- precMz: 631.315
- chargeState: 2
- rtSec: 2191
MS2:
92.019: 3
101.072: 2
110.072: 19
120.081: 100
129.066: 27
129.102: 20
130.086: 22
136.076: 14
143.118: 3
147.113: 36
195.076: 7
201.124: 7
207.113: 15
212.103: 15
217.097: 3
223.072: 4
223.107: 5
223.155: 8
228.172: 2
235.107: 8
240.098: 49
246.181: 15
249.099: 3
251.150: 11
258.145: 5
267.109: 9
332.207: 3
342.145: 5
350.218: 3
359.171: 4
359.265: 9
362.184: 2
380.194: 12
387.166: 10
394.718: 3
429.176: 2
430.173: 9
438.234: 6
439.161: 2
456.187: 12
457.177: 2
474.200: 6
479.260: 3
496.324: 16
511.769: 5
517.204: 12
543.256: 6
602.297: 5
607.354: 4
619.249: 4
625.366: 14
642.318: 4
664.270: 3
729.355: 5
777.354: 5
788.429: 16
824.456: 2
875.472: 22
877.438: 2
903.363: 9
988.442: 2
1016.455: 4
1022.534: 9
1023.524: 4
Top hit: [Gln->pyro-Glu]-QQFSYEHIVK - 99%
Bonds covered: 8 of 9
Measured neutral mass: 1260.615 Da
Peak identities: y1 (147.113) | y2 (246.181) | y3 (359.265) | y4 (496.324) | y5 (625.366) | y6 (788.429) | y6++ (394.718) | y7++ (438.234) | y8 (1022.534) | y8++ (511.769) | b2 (240.098) | b3 (387.166) | b4 (474.200) | b7 (903.363) | b8 (1016.455) | y1-H2O (129.102) | y1-NH3 (130.086) | y2-H2O (228.172) | y5-H2O (607.354) | b2-NH3 (223.072) | b4-H2O (456.187) | b4-NH3 (457.177) | b5-H2O (619.249) | a2 (212.103) | a3 (359.171) | internal FS-CO (207.113) | internal FS-H2O (217.097) | internal HI-CO (223.155) | internal FS (235.107) | internal EH-H2O (249.099) | internal HI (251.150) | internal EH (267.109) | internal HIV (350.218) | internal EHI-H2O (362.184) | internal EHI (380.194) | internal YEH (430.173) | internal EHIV (479.260) | internal SYEH (517.204) | internal YEHI (543.256) | Q immonium (101.072) | H immonium (110.072) | F immonium (120.081) | Y immonium (136.076)

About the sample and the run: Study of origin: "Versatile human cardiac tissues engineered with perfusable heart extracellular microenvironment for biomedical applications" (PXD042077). Derived from Sus scrofa domesticus. Conditions of this sample: material: decellularized heart extracellular matrix hydrogel. The proteins had been digested by trypsin. Data were collected with HCD fragmentation on Q Exactive HF.